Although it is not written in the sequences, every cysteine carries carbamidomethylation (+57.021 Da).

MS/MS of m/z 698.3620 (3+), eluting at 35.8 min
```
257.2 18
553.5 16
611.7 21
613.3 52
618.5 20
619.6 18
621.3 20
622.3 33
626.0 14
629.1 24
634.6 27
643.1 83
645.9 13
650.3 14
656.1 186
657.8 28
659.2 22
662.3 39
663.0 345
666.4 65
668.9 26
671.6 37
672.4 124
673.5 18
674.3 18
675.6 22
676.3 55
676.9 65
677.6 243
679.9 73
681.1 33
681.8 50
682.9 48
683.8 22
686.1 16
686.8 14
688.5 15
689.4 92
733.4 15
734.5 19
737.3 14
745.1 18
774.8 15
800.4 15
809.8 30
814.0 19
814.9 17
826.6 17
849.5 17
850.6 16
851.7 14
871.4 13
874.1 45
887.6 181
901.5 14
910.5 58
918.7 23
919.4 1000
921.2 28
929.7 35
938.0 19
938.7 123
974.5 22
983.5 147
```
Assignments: 643.1 -> y10 2+, 919.4 -> y15 2+, 983.5 -> y16 2+, 656.1 -> y16 3+, 677.6 -> b6-NH3
Top hit: KKPLNIDYM(+15.99)GEDQLREK, 0.90
Explained intensity: 42%; Bond coverage: 3 of 16; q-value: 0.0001; From protein: Troponin T, slow skeletal muscle (Tnnt1, O88346); Location: 190-206; Taxon: Mus musculus; Observed mass: 2092.064 Da; Order not fixed by the main ion series: P3-D7, Y8-K17

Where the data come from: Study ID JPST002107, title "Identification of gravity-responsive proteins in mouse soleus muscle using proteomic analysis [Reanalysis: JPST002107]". Species of origin: Mus musculus. Proteins were proteolysed with trypsin. Spectra from LTQ Orbitrap Elite. Low-resolution MS/MS; allow 0.5 m/z on fragment masses.